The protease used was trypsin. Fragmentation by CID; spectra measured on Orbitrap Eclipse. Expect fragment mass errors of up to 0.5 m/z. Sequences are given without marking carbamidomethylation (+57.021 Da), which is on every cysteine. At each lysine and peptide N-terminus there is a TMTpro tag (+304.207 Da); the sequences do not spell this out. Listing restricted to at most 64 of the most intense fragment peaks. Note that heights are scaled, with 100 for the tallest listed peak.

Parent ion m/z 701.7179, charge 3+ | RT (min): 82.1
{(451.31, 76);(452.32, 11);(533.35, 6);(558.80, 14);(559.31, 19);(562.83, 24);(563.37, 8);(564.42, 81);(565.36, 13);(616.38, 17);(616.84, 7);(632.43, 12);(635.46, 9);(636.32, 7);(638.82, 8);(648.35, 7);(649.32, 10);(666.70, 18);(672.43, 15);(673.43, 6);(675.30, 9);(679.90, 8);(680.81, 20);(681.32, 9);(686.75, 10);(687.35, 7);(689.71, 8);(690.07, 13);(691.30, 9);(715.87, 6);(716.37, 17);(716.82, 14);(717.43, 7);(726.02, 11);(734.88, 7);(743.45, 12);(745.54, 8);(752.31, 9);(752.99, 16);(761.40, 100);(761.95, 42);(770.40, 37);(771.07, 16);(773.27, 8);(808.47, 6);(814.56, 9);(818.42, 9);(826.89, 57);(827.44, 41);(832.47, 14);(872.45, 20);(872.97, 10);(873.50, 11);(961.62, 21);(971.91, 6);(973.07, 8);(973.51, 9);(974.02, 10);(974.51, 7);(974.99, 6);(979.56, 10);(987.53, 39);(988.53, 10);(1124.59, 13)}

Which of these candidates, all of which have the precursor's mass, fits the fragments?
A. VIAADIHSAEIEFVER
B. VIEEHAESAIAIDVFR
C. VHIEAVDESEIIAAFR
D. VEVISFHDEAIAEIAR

Pick D, VEVISFHDEAIAEIAR. Counting the matched b and y ions gives 0 for A, 3 for B, 1 for C and 21 for D.

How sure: very high, 99%
Assigned peaks: 987.53 y9 | 562.83 y10²⁺ | 961.62 b6-H2O | 680.81 b9²⁺ | 872.45 y8 | 559.31 y5 | 716.37 b10²⁺ | 616.38 b8²⁺ | 672.43 y6 | 558.80 b7²⁺ | 832.47 b5 | 1124.59 y10 | 743.45 y7 | 632.43 b3 | 979.56 b6 | 872.97 b13²⁺ | 988.53 y9 iso1 | 745.54 b4 | 773.27 b11²⁺ | 679.90 y12²⁺ | 533.35 b2 | 673.43 y6 iso1 | 808.47 b12²⁺